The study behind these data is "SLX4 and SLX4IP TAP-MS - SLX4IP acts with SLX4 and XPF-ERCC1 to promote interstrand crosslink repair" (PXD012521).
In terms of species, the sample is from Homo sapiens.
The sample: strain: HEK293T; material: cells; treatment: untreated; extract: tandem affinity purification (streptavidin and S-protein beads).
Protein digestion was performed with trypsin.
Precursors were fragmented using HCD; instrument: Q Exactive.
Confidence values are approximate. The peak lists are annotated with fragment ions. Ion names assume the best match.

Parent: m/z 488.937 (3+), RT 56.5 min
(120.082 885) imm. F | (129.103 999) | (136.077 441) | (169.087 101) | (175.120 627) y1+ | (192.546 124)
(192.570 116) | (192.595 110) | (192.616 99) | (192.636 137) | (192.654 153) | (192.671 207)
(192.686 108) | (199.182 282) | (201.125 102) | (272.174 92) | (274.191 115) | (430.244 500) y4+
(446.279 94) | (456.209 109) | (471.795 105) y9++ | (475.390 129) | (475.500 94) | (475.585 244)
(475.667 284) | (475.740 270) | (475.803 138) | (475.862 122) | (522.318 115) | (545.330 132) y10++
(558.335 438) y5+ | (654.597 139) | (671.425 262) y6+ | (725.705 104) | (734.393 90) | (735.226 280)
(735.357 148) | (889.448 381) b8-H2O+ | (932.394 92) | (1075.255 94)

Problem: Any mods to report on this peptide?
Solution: Yes, specifically oxidation on M1.

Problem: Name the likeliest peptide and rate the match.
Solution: M[Oxidation]DLFSALIKGPTR
Reliability: firm, 99%
Other possibilities: nothing close

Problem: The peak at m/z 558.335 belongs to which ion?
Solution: m/z 558.335 is y5+: the last 5 residues (KGPTR), charge 1+.

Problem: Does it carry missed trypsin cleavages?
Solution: It contains 1, located after K9.

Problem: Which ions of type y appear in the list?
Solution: y1, y4, y5, y6, y9 and y10.